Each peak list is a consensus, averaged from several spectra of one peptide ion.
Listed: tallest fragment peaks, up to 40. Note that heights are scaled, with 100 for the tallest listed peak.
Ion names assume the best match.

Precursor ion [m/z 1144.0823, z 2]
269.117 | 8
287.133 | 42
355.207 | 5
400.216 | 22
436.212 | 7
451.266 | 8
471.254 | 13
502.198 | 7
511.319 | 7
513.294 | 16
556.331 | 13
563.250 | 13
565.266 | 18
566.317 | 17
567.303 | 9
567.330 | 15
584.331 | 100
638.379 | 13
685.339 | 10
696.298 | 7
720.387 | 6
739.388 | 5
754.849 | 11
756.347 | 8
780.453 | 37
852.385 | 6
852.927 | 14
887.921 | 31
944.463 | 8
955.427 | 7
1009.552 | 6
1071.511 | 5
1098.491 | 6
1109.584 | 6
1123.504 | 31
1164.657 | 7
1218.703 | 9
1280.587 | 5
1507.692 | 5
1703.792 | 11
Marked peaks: y5+ (565.266); y6+ (696.298); y9+ (955.427); y11+ (1123.504); y15+ (1507.692); y17+ (1703.792); y17++ (852.385); y18++ (887.921); y19++ (944.463); b3+ (287.133); b4+ (400.216); b5+ (513.294); b6+ (584.331); b8+ (780.453); b12+ (1164.657); b3-H2O+ (269.117); b6-H2O+ (566.317); b6-NH3+ (567.303); a6+ (556.331)
What it could be: {"GTQIIAPVPMGVPATTGMGGFER": "90%"}
Mods: none
Formula: C100H163N27O30S2
Theoretical neutral mass: 2286.1501 Da
Stretches of unproven order: G1-Q3, P7-V8, P9-V12, P13-A14, T15-G17, G19-R23

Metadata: The analysed material came from Zea mays. For these spectra the fragmentation method was CID.